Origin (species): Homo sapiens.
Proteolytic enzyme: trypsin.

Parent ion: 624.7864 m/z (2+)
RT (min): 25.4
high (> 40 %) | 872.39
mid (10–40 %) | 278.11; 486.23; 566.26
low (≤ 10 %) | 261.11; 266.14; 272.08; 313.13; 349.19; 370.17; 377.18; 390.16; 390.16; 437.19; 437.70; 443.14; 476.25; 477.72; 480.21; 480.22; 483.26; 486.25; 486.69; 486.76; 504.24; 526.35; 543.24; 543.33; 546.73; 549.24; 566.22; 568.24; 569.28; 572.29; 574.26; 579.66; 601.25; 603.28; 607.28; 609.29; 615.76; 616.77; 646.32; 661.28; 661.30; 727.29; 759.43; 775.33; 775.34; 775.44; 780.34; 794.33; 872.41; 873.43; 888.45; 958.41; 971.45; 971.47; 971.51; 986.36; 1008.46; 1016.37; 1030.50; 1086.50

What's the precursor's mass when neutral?
It is 1247.558 Da, since (m/z − 1.00728) × 2 gives that value.

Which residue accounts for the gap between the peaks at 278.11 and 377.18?
The gap comes to 99.07. The residue that fits is valine (V), residue mass 99.07.

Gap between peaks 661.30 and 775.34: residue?
For a gap of 114.04, the match is asparagine (N), with residue mass 114.04.

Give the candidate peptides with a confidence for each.
YNVPNSAIY[Phospho]K
Match confidence: 0.99

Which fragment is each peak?
278.11 = b2, 349.19 = a3, 377.18 = b3, 477.72 = y8-17^2, 483.26 = internal-PNSAI, 486.23 = y8^2, 574.26 = y4, 661.30 = y5, 775.34 = y6, 872.39 = y7, 971.45 = y8

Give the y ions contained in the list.
y4, y5, y6, y7 and y8.